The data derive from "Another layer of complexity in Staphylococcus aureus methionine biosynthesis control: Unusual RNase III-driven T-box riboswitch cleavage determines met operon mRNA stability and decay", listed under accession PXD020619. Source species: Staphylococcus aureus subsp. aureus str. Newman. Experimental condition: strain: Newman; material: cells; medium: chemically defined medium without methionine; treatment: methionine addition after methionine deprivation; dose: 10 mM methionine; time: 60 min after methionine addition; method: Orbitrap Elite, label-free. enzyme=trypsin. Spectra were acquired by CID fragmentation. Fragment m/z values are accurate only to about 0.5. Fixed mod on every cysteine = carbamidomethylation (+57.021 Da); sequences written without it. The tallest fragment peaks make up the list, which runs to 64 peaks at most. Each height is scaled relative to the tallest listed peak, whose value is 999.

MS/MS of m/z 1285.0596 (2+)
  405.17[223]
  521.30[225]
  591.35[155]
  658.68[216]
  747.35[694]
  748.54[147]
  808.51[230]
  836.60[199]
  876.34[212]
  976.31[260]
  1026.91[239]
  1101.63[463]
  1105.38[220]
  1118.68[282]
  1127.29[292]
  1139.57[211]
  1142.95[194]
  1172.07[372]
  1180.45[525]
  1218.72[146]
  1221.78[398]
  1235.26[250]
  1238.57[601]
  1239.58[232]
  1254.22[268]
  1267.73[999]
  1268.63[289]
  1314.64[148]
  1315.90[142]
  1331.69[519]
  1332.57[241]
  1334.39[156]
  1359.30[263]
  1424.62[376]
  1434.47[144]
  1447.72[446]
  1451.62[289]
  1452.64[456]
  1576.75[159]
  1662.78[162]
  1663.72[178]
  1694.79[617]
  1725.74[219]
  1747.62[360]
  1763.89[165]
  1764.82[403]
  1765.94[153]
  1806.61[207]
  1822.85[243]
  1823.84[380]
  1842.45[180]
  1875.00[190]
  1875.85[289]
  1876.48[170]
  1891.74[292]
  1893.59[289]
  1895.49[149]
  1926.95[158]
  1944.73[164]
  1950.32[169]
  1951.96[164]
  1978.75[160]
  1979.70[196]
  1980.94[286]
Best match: [Gln->pyro-Glu]-QVHNESQTSEDNVQNEAGTIDDR
Probability: 99%
Elemental formula: C101H157N33O46; Calculated mass: 2568.0960 Da; Precursor mass error: +3.3 ppm; Intensity explained: 37%; Cleavages seen: 11 of 22; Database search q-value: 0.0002; Source protein: Elastin-binding protein EbpS (ebpS, A6QH29); Stretches of unproven order: Q1-V2, H3-E5, S9-D11, N12-V13, Q14-N15, G18-I20, D21-R23
Annotation: 747.35 = y7, 1238.57 = b11, 1180.45 = y21^2, 1331.69 = y12, 1891.74 = y17, 1451.62 = b13, 1875.85 = b17-18, 1893.59 = b17, 1118.68 = y10, 1822.85 = b16, 1332.57 = y12 iso1, 1239.58 = b11 iso1, 405.17 = y3, 1105.38 = b10-18, 876.34 = y8, 1979.70 = y18 iso1, 1663.72 = y15 iso1, 1763.89 = y16, 1662.78 = y15, 1978.75 = y18, 591.35 = b5, 1314.64 = y12-17, 748.54 = y7 iso1, 1434.47 = b13-17